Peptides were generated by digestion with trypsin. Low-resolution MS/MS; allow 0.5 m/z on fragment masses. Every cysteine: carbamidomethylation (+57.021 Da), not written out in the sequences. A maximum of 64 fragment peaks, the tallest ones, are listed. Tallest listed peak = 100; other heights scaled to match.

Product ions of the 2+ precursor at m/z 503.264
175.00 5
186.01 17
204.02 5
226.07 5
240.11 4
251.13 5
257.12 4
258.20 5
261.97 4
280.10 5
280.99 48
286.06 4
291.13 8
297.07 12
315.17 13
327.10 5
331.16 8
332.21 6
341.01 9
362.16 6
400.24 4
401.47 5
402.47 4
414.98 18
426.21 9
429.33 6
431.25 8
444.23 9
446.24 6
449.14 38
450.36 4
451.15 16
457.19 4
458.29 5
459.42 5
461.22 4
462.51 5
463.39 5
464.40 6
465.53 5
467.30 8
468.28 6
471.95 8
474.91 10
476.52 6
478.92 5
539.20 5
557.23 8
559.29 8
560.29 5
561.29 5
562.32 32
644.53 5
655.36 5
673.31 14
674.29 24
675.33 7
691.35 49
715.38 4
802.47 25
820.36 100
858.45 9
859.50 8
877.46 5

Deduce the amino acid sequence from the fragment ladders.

With m/z 503.264 and charge 2+, the precursor has a neutral mass of 1004.513 Da.

y series (read from the C-terminus; start 19.018, water plus a proton):
y2 204.02: +185.00 = a gap, perhaps A + N, or G + K/Q
y3 291.13: +87.11 = S
y4 362.16: +71.03 = A
y5 449.14: +86.98 = S
y6 562.32: +113.18 = L/I
y7 691.35: +129.03 = E
y8 820.36: +129.01 = E
MH+ - last y ion: 185.16 = a gap, perhaps A + N, or G + K/Q

The b ions, taken from the N-terminus, build up from a proton (1.007):
b2 186.01: +185.00 = a gap, perhaps A + N, or G + K/Q
b3 315.17: +129.16 = E
b4 444.23: +129.06 = E
b5 557.23: +113.00 = L/I
b7 715.38: +158.15 = a gap, perhaps A + S, or G + T
b8 802.47: +87.09 = S
How far from the last b ion to MH+ minus water? 185.04 = a gap, perhaps A + N, or G + K/Q

Reading, N- to C-terminus: <185.00>EELSAS<185.00> (unresolved stretches are given as masses). L is written for L/I.

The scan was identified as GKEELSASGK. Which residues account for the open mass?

185.00 = GK (calculated 185.116)
185.00 = GK (calculated 185.116)
The peptide's calculated mass is 1004.514 Da.

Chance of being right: 0.99
Peak identities: y2 (204.02), y3 (291.13), y4 (362.16), y5 (449.14), y6 (562.32), y7 (691.35), y8 (820.36), y9++ (474.91), b2 (186.01), b3 (315.17), b4 (444.23), b5 (557.23), b7 (715.38), b8 (802.47), y5-H2O (431.25), y7-H2O (673.31), y7-NH3 (674.29), b3-H2O (297.07), b4-H2O (426.21), b5-H2O (539.20), y7-NH3 isotope (675.33)